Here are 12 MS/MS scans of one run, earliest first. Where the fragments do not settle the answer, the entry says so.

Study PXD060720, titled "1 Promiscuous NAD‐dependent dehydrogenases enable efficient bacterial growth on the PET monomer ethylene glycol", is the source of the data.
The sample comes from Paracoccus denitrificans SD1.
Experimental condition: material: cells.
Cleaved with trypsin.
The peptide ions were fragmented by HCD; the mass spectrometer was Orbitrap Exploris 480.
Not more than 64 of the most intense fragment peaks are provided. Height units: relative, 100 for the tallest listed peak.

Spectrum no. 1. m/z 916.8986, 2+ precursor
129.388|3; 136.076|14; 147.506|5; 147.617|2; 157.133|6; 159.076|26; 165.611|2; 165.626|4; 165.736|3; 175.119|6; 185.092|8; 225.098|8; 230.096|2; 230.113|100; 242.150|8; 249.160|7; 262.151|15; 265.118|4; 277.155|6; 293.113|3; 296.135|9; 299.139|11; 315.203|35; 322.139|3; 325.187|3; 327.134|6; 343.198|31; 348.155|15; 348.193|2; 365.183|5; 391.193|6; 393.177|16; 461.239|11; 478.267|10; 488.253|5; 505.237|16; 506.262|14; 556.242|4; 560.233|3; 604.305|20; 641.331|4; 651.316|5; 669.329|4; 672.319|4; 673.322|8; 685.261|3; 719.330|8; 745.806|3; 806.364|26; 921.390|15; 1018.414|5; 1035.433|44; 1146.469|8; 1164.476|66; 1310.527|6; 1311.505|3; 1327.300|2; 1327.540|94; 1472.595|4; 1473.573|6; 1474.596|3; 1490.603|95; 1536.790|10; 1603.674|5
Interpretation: TGAIYYENDSDVNESR (75%)
Interpreted peaks:
  136.076 immonium Y
  159.076 b(2)
  175.119 y(1)
  230.113 b(3)
  242.150 int. GAI
  249.160 int. IY-CO
  262.151 y(2)
  265.118 int. YE-CO
  277.155 int. IY
  293.113 int. YE
  299.139 int. YY-CO
  315.203 a(4)
  325.187 b(4)-H2O
  327.134 int. YY
  343.198 b(4)
  348.193 int. AIY
  391.193 y(3)
  478.267 a(5)
  488.253 b(5)-H2O
  505.237 y(4)
  506.262 b(5)
  604.305 y(5)
  641.331 a(6)
  651.316 b(6)-H2O
  669.329 b(6)
  719.330 y(6)
  745.806 y(12)^2+
  806.364 y(7)
  921.390 y(8)
  1018.414 y(9)-NH3
  1035.433 y(9)
  1146.469 y(10)-H2O
  1164.476 y(10)
  1327.540 y(11)
  1472.595 y(12)-H2O
  1473.573 y(12)-NH3
  1490.603 y(12)
  1603.674 y(13)

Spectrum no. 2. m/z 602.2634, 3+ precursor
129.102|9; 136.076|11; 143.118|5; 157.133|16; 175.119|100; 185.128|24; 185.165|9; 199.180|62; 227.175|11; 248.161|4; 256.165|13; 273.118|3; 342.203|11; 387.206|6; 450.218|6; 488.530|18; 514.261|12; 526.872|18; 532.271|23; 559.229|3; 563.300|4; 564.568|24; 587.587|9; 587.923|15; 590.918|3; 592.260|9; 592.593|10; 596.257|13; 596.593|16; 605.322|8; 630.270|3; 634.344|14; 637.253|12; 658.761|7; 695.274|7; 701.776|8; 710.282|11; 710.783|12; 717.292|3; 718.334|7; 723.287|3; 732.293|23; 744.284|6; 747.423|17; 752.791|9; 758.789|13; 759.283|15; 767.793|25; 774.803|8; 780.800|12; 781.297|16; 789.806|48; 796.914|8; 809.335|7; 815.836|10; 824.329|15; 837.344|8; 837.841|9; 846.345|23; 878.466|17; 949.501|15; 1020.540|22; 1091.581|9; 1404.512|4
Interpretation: LLDMQSPYTADEIDR plus a calcium ion in place of two protons (+37.947 Da), site not determined (40%)
Interpreted peaks:
  136.076 immonium Y
  175.119 y(1)
  199.180 a(2)
  227.175 b(2)
  273.118 y(2)-NH3
  342.203 b(3)
  488.530 y(12)^3+
  514.261 y(4)-H2O
  526.872 y(13)^3+
  532.271 y(4)
  559.229 y(9)^2+
  564.568 y(14)^3+
  596.257 parent-H2O^3+
  596.593 parent-NH3^3+
  723.287 y(12)-H2O^2+
  732.293 y(12)^2+
  780.800 y(13)-H2O^2+
  781.297 y(13)-NH3^2+
  789.806 y(13)^2+
  837.344 y(14)-H2O^2+
  837.841 y(14)-NH3^2+
  846.345 y(14)^2+

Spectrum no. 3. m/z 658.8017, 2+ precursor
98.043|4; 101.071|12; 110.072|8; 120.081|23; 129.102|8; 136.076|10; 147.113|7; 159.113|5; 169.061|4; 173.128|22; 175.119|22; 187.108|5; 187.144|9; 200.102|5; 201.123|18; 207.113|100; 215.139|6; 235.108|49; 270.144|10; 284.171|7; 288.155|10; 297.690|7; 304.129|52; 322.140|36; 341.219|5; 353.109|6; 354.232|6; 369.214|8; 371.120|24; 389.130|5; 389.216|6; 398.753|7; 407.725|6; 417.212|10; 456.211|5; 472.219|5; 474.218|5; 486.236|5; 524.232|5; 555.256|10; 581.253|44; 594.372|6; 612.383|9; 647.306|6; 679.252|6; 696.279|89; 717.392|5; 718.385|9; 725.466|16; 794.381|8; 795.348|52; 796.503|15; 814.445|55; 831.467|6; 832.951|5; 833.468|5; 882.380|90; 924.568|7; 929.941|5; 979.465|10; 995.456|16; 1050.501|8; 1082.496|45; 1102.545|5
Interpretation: SFSLSVN[+0.9840]GSMMR (99%)
Bonds covered: 8 of 11 | Residues the ladder does not order: S1-F2, S9-M11
Interpreted peaks:
  120.081 immonium F
  159.113 int. SV-CO
  173.128 int. SL-CO
  175.119 y(1)
  187.108 int. SV
  201.123 int. SL
  207.113 a(2)
  235.108 b(2)
  270.144 int. SLS-H2O
  288.155 int. SLS
  304.129 b(3)-H2O
  322.140 b(3)
  417.212 b(4)-H2O
  524.232 y(4)
  581.253 y(5)
  679.252 y(6)-NH3
  696.279 y(6)
  795.348 y(7)
  882.380 y(8)
  995.456 y(9)
  1082.496 y(10)

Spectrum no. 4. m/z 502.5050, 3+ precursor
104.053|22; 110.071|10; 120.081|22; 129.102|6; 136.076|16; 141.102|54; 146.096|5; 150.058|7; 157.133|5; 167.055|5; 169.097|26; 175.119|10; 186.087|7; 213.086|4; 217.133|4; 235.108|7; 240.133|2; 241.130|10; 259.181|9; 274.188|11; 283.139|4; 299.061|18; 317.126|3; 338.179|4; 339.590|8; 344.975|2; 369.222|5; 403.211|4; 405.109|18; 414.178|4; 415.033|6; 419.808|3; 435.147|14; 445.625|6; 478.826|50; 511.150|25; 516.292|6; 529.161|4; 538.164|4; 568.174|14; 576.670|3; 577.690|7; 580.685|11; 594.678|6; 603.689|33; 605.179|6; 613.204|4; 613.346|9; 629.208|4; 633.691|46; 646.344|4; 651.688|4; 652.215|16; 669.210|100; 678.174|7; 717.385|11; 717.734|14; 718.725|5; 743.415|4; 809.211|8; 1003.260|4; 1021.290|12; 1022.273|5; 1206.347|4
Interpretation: no confident match

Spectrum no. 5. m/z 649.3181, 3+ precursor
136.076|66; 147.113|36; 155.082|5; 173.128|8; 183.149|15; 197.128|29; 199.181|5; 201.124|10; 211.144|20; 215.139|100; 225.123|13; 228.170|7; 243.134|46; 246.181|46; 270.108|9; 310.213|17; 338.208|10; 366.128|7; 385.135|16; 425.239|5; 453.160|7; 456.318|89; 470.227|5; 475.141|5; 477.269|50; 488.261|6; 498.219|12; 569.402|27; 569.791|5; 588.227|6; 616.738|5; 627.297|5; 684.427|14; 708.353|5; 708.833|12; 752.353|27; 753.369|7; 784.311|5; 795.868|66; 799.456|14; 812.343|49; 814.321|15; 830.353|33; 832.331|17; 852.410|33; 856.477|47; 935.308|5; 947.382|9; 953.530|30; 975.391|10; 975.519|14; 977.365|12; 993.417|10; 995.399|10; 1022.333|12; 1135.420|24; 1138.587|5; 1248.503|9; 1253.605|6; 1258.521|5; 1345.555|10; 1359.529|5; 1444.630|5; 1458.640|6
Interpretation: ELLSSYDYPGDDIPIVK with a sodium ion in place of a proton (+21.982 Da); the site is not settled (90%)
Interpreted peaks:
  136.076 immonium Y
  147.113 y(1)
  155.082 int. PG
  173.128 int. LS-CO
  183.149 int. IP-CO
  201.124 int. LS
  211.144 int. IP
  215.139 a(2)
  225.123 b(2)-H2O
  228.170 y(2)-H2O
  243.134 b(2)
  246.181 y(2)
  270.108 int. PGD
  310.213 int. PIV
  338.208 b(3)-H2O
  385.135 int. PGDD
  425.239 b(4)-H2O
  456.318 y(4)
  475.141 int. SSYD[+21.9819]
  477.269 y(9)^2+
  498.219 int. PGDDI
  569.402 y(5)
  684.427 y(6)
  708.833 y(12)^2+
  752.353 y(13)^2+
  795.868 y(14)^2+
  799.456 y(7)
  812.343 b(7)-H2O
  830.353 b(7)
  852.410 y(15)^2+
  856.477 y(8)
  953.530 y(9)
  993.417 b(8)
  1253.605 y(11)
  1359.529 b(12)-H2O

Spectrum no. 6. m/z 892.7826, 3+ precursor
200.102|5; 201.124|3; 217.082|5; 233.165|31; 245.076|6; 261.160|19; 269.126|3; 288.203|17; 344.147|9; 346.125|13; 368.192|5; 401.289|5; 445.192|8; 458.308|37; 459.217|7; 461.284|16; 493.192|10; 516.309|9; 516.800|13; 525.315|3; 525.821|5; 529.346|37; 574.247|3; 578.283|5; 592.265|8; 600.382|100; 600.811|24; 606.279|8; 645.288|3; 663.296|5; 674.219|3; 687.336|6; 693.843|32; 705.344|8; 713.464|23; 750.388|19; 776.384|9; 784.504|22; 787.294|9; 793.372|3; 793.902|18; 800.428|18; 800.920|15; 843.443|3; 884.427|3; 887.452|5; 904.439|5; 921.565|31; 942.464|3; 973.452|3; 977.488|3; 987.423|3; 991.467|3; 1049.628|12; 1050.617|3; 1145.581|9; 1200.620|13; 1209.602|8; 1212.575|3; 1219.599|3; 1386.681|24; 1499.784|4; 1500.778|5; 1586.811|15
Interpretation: IFTDEVAQSVSIGEC[+47.9847]QHAIAAGLIR (40%)
Interpreted peaks:
  200.102 int. AQ
  201.124 int. SI
  217.082 int. TD
  233.165 a(2)
  245.076 int. DE
  261.160 b(2)
  288.203 y(2)
  344.147 int. DEV
  346.125 int. TDE
  401.289 y(3)
  445.192 int. TDEV
  458.308 y(4)
  459.217 b(4)-H2O
  461.284 y(9)^2+
  493.192 int. FTDE
  516.800 y(10)-NH3^2+
  525.315 y(10)^2+
  529.346 y(5)
  578.283 a(5)
  600.382 y(6)
  600.811 y(11)^2+
  606.279 b(5)
  687.336 b(6)-H2O
  693.843 y(13)^2+
  705.344 b(6)
  713.464 y(7)
  750.388 y(14)^2+
  776.384 b(7)
  784.504 y(8)
  793.902 y(15)^2+
  843.443 y(16)^2+
  904.439 b(8)
  921.565 y(9)
  942.464 y(18)-NH3^2+
  973.452 b(9)-H2O
  977.488 y(19)-H2O^2+
  991.467 b(9)
  1049.628 y(10)
  1200.620 y(11)
  1386.681 y(13)
  1499.784 y(14)
  1500.778 y(14) M+1
  1586.811 y(15)

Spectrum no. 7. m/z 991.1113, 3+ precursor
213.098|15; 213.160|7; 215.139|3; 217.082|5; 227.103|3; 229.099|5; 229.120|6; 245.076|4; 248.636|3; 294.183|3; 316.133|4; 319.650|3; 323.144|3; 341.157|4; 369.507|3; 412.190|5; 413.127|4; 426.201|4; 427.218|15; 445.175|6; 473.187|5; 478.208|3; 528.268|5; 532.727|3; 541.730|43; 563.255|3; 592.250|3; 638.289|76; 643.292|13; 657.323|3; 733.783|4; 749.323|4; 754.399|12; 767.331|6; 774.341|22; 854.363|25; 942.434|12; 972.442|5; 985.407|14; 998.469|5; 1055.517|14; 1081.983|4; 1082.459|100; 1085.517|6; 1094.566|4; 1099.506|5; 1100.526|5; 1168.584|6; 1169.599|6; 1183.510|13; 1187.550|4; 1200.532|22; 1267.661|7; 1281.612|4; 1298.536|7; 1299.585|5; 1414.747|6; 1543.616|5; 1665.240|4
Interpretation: VLEGEDMP[+15.9949]TLDVLDEDTPMSEPEAQHG as its M+1 isotope (60%) / VLEGEDM[+15.9949]PTLDVLDEDTPMSEPEAQHG as its M+1 isotope (25%)
The doubt is over which residue is modified.
Interpreted peaks, taking the likeliest candidate:
  213.098 y(2)
  213.160 b(2)
  215.139 int. TL
  217.082 int. DT
  227.103 int. EP
  229.099 int. PM
  229.120 int. LD
  245.076 int. ED
  316.133 int. PMS
  319.650 y(6)^2+
  323.144 y(3)-H2O
  341.157 y(3)
  412.190 y(4)
  426.201 int. PEAQ
  445.175 int. DTPM
  473.187 int. LDED
  528.268 b(5)
  532.727 y(10)-H2O^2+
  541.730 y(10)^2+
  563.255 int. PEAQH
  592.250 y(11)^2+
  638.289 y(6)
  643.292 b(6)
  749.323 y(7)-H2O
  767.331 y(7)
  774.341 b(7)
  854.363 y(8)
  985.407 y(9)
  1082.459 y(10)
  1183.510 y(11)
  1298.536 y(12)

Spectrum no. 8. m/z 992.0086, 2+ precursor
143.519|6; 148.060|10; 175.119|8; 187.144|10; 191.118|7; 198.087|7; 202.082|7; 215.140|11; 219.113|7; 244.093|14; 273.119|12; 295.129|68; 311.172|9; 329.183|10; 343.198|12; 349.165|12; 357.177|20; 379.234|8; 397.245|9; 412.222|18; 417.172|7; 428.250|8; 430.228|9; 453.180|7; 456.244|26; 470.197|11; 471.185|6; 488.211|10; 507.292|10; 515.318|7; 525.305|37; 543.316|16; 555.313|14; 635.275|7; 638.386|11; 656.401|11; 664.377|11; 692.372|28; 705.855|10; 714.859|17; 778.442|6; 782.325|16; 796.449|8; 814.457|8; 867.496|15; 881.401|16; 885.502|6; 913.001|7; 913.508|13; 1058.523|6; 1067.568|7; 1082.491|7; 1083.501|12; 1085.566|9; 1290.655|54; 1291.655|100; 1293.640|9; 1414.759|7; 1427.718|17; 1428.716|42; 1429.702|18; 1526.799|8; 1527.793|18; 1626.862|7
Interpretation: GGEIVVHPFENLLIDCAR as its M+1 isotope (45%) / GGEIVVHPFEN[+0.9840]LLIDCAR (25%)
Either deamidation, or the instrument picked a heavier isotope.
Interpreted peaks, taking the likeliest candidate:
  175.119 y(1)
  244.093 b(3)
  329.183 a(4)
  349.165 y(3)
  357.177 b(4)
  428.250 a(5)
  456.244 b(5)
  488.211 int. PFEN
  555.313 b(6)
  664.377 a(7)
  692.372 b(7)
  1290.655 y(11)
  1291.655 y(11) M+1
  1427.718 y(12)
  1428.716 y(12) M+1

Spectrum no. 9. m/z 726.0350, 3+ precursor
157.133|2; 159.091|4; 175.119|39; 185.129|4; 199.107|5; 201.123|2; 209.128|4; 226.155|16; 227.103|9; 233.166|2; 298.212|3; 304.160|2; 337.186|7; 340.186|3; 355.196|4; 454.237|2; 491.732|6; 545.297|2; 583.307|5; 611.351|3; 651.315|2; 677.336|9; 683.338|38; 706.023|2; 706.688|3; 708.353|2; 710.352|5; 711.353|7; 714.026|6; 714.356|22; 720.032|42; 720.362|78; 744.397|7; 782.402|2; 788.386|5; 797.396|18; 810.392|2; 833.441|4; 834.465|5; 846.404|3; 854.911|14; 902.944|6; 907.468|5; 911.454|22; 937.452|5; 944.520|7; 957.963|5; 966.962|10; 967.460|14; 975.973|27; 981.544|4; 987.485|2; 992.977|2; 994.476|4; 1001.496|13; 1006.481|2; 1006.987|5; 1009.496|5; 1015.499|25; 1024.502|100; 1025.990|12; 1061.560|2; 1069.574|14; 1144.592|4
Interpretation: KPELDAQLVAESIAQQLER and a calcium ion in place of two protons (+37.947 Da), position not fixed by the fragments (90%)
Interpreted peaks:
  157.133 int. IA-CO
  175.119 y(1)
  185.129 int. IA
  199.107 int. PE-CO
  201.123 int. SI
  209.128 y(3)^2+
  226.155 b(2)
  227.103 int. PE
  304.160 y(2)
  337.186 y(5)^2+
  340.186 int. PEL
  355.196 b(3)
  545.297 y(4)
  583.307 b(5)
  683.338 y(18)^3+
  720.032 parent-H2O^3+
  720.362 parent-NH3^3+
  744.397 y(6)
  782.402 b(7)
  788.386 y(14)-H2O^2+
  797.396 y(14)^2+
  846.404 y(15)-NH3^2+
  854.911 y(15)^2+
  902.944 y(16)-NH3^2+
  911.454 y(16)^2+
  944.520 y(8)
  966.962 y(17)-H2O^2+
  967.460 y(17)-NH3^2+
  975.973 y(17)^2+
  992.977 b(18)-NH3^2+
  1001.496 b(18)^2+
  1015.499 y(18)-H2O^2+
  1024.502 y(18)^2+

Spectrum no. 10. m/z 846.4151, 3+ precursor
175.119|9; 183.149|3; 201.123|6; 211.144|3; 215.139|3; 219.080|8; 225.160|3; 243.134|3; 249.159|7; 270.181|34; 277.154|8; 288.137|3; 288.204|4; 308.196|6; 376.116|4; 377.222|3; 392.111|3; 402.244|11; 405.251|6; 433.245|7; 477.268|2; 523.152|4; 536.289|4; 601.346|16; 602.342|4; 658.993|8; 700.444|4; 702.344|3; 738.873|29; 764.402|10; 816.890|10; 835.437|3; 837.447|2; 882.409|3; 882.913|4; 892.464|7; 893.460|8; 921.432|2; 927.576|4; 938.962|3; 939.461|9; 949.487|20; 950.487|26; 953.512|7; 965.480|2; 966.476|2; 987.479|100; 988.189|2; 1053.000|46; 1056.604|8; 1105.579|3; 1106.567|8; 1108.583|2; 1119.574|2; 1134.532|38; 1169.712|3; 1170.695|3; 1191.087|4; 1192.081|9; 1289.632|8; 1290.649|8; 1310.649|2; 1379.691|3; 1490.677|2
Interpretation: GVLYMPLMTEAGFGVGGAYGQGALR plus a sodium ion in place of a proton (+21.982 Da), site not determined (90%)
Interpreted peaks:
  175.119 y(1)
  183.149 int. PL-CO
  211.144 int. PL
  249.159 int. LY-CO
  270.181 b(3)
  277.154 int. LY
  288.204 y(2)
  405.251 a(4)
  433.245 b(4)
  601.346 y(6)
  764.402 y(7)
  816.890 y(17)^2+
  835.437 y(8)
  882.409 y(18)^2+
  882.913 y(18)^2+ M+1
  892.464 y(9)
  938.962 y(19)^2+
  949.487 y(10)
  987.479 y(20)^2+
  1053.000 y(21)^2+
  1105.579 y(12)
  1134.532 y(22)^2+
  1191.087 y(23)^2+

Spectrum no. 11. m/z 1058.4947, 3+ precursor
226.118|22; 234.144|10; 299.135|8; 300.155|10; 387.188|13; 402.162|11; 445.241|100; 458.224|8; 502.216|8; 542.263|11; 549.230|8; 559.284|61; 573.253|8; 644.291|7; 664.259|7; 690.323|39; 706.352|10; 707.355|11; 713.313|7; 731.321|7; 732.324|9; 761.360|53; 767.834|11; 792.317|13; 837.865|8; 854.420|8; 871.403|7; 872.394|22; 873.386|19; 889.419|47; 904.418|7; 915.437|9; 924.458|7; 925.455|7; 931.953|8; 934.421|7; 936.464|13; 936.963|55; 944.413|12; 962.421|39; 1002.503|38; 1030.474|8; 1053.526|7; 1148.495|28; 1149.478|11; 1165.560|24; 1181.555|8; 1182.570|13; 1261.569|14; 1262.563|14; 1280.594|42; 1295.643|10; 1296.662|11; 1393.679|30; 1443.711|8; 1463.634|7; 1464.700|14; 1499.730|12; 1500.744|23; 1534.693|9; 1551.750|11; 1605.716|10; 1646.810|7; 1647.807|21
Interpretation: SQGEFDQGIGELSDAASALDYLQAM[+15.9949]NPNSK as its M+1 isotope (90%)
Bonds covered: 13 of 29 | Residues the ladder does not order: S1-E4, G8-I9, G10-E11, S13-D14, S17-D20, Y21-M25, P27-N28, S29-K30
Interpreted peaks:
  234.144 y(2)
  299.135 int. PNS
  300.155 int. IGE
  387.188 int. GELS
  402.162 b(4)
  445.241 y(4)
  542.263 y(5)-NH3
  549.230 b(5)
  559.284 y(5)
  664.259 b(6)
  792.317 b(7)
  904.418 y(17)-NH3^2+
  934.421 a(9)
  944.413 b(9)-H2O
  962.421 b(9)
  1148.495 b(11)
  1181.555 y(10)
  1182.570 y(23)-NH3^2+
  1261.569 b(12)
  1262.563 b(12) M+1
  1463.634 b(14)
  1605.716 b(16)

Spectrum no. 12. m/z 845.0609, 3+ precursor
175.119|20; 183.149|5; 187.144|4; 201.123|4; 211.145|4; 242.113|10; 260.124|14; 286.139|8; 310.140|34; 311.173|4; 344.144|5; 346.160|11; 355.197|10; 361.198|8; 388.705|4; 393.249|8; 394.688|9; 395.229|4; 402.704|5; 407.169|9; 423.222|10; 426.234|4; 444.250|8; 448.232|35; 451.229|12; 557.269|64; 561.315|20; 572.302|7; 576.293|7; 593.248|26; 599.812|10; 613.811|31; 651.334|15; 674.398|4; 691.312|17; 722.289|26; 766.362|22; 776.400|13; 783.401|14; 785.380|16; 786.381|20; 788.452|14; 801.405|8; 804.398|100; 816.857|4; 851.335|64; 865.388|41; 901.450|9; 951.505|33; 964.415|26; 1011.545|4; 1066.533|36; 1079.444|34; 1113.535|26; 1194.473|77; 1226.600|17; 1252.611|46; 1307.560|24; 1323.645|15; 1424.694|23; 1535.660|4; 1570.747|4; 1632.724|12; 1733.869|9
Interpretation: PGGVHQDLPPDLLDDIEEWCER (90%)
Interpreted peaks:
  175.119 y(1)
  183.149 int. LP-CO
  211.145 int. LP
  310.140 int. PPD
  311.173 b(4)
  344.144 int. LDD
  346.160 b(7)^2+
  402.704 b(8)^2+
  407.169 y(3)
  423.222 int. DLPP
  448.232 b(5)
  451.229 b(9)^2+
  557.269 b(11)^2+
  576.293 b(6)
  593.248 y(4)
  613.811 b(12)^2+
  651.334 int. PPDLLD
  691.312 b(7)
  722.289 y(5)
  776.400 a(8)
  785.380 b(15)^2+
  786.381 b(8)-H2O
  804.398 b(8)
  816.857 y(13)^2+
  851.335 y(6)
  865.388 y(14)^2+
  901.450 b(9)
  964.415 y(7)
  1079.444 y(8)
  1113.535 b(11)
  1194.473 y(9)
  1226.600 b(12)
  1307.560 y(10)
  1535.660 y(12)
  1632.724 y(13)